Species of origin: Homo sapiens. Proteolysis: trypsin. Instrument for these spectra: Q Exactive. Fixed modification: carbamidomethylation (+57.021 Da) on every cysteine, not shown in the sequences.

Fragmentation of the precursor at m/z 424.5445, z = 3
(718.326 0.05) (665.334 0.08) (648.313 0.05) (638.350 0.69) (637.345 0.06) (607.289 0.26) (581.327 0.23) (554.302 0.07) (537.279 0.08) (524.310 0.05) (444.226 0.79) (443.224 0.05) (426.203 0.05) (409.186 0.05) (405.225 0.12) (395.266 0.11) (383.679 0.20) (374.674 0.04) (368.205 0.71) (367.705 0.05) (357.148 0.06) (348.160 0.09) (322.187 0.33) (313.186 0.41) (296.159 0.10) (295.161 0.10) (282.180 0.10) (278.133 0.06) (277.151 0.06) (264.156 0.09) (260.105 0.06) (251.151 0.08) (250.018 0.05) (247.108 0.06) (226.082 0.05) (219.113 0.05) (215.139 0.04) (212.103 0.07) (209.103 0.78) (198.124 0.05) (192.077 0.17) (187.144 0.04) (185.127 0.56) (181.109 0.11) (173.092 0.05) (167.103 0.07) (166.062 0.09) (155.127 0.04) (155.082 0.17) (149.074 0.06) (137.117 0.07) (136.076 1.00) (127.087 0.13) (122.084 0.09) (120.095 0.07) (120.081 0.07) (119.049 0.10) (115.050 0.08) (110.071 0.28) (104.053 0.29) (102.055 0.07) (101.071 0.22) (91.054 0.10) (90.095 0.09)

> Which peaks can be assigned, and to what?
185.127: y(1) +R(+10.01); 313.186: y(2) +Q; 444.226: y(3) +M; 607.289: y(4) +Y; 209.103: b(2) +AH; 322.187: b(3) +L; 537.279: b(5) +TN; 665.334: b(6) +Q; 296.159: y(2)-17; 718.326: y(5)-17; 405.225: b(4)-18; 648.313: b(6)-17; 181.109: a(2); 637.345: a(6); 187.144: internal LT-28; 215.139: internal LT; 251.151: internal HL; 260.105: internal MQ; 101.071: Imm-Q; 104.053: Imm-M; 110.071: Imm-H; 136.076: Imm-Y

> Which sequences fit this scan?
AHLTNQYMQR(+10.01) (almost certain)

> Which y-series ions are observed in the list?
y1, y2, y3 and y4.